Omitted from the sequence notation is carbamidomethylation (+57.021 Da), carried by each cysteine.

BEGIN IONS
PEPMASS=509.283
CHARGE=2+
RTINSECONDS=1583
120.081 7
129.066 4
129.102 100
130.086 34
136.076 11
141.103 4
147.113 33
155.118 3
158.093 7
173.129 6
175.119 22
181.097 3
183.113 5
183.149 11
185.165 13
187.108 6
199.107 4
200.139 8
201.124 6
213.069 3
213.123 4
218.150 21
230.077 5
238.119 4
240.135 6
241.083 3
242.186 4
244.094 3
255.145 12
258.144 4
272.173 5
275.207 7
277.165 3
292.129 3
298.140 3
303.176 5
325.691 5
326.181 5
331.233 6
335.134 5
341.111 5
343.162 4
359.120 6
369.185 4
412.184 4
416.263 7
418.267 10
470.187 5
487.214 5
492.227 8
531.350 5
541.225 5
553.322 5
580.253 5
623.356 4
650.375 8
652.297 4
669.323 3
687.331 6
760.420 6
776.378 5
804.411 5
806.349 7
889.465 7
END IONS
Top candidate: KENDISLAK - confident
Elemental formula: C43H76N12O16
Bonds covered: 7 of 8
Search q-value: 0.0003
Protein match: Amino acid ABC transporter, amino acid-binding protein, putative (TDE_2092, Q73KX5)
Organism: Treponema denticola
Order not shown by the fragments: N3-D4
Peaks accounted for: y1-H2O = 129.10, y1-NH3 = 130.09, y1 = 147.11, y2-H2O = 200.14, y2-NH3 = 201.12, y2 = 218.15, b2-H2O = 240.14, b2 = 258.14, y3 = 331.23, int(END-H2O) = 341.11, int(NDI) = 343.16, int(END) = 359.12, y4 = 418.27, b4-NH3 = 470.19, b4 = 487.21, y5 = 531.35, b6-H2O = 669.32, b6 = 687.33, y7 = 760.42, y8 = 889.47

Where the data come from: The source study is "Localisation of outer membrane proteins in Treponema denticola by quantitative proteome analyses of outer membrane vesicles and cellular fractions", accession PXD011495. The sample was sourced from Treponema denticola ATCC 35405. Enzyme: trypsin. The mass spectrometer used was Q Exactive, with HCD as the fragmentation method.